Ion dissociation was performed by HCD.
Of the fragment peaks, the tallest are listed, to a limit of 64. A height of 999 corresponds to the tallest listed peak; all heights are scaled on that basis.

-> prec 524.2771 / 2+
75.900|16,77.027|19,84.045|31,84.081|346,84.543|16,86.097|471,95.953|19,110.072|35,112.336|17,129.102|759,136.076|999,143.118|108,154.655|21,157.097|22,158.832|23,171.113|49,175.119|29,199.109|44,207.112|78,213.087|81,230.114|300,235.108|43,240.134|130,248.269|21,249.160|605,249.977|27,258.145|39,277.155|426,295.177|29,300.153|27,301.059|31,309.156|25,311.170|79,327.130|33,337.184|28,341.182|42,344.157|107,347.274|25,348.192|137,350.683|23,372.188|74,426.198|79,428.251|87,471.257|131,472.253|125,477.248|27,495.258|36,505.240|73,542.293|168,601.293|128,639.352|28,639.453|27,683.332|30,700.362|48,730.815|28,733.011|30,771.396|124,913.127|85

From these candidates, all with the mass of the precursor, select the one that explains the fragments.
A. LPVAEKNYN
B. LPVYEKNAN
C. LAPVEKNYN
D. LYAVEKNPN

Answer: D (LYAVEKNPN). The number of matched b and y ions is 0 for A, 0 for B, 0 for C and 9 for D.

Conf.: secure, 99%
Labelled peaks: {"E-H2O immonium": 84.045, "K-NH3 immonium": 84.081, "L/I immonium": 86.097, "Y immonium": 136.076, "AV-CO internal": 143.118, "AV internal": 171.113, "YA-CO internal": 207.112, "y2-NH3+": 213.087, "y2+": 230.114, "YA internal": 235.108, "EK-H2O internal": 240.134, "a2+": 249.160, "EK internal": 258.145, "b2+": 277.155, "AVE internal": 300.153, "y3-NH3+": 327.130, "y3+": 344.157, "b3+": 348.192, "y6++": 350.683, "EKN internal": 372.188, "AVEK internal": 428.251, "VEKN internal": 471.257, "y4+": 472.253, "y5+": 601.293, "y6-NH3+": 683.332, "y6+": 700.362, "y7+": 771.396}